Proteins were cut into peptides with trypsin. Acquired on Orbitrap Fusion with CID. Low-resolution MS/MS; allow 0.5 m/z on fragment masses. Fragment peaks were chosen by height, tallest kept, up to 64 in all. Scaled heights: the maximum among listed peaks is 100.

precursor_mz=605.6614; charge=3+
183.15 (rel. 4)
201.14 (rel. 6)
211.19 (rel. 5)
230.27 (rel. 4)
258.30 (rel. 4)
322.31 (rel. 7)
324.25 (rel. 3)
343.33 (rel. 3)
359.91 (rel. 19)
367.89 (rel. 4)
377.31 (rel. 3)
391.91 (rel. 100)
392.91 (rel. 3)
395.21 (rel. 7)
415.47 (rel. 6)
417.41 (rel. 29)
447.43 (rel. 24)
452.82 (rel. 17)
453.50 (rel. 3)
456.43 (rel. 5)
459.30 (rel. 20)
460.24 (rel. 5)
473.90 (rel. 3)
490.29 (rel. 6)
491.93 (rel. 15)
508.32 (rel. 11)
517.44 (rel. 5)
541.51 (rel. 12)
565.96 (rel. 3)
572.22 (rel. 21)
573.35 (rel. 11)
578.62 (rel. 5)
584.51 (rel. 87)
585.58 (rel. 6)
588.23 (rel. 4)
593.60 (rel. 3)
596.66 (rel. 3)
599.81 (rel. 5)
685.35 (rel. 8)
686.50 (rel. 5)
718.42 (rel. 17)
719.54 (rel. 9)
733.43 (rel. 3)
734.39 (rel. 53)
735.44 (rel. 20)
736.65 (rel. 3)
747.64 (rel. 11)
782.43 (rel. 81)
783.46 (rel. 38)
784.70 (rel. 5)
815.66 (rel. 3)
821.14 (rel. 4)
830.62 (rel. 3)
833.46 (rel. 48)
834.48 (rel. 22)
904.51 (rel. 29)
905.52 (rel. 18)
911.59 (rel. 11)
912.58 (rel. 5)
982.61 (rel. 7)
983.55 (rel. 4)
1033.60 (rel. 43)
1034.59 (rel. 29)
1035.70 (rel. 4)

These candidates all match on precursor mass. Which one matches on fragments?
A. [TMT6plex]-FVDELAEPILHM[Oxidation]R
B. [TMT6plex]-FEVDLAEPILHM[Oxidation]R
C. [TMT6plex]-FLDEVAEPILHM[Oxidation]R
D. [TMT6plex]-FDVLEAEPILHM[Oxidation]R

The answer is C, [TMT6plex]-FLDEVAEPILHM[Oxidation]R. Matched b and y fragment ions: 19 for A, 19 for B, 22 for C and 19 for D.

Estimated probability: 0.99
Ions assigned: {"y3^2+": 230.27, "y5^2+": 343.33, "b1": 377.31, "y6^2+": 391.91, "b5^2+": 417.41, "y7-H2O^2+": 447.43, "b6^2+": 452.82, "y7^2+": 456.43, "y3": 459.30, "y3 iso1": 460.24, "b2": 490.29, "y8^2+": 491.93, "b7-H2O^2+": 508.32, "b7^2+": 517.44, "y9^2+": 541.51, "b8^2+": 565.96, "y4": 572.22, "y5": 685.35, "b4": 734.39, "b4 iso1": 735.44, "b11^2+": 747.64, "y6": 782.43, "y6 iso1": 783.46, "b12^2+": 821.14, "b5": 833.46, "b5 iso1": 834.48, "b6": 904.51, "b6 iso1": 905.52, "y7": 911.59, "y7 iso1": 912.58, "y8": 982.61, "y8 iso1": 983.55, "b7": 1033.60, "b7 iso1": 1034.59}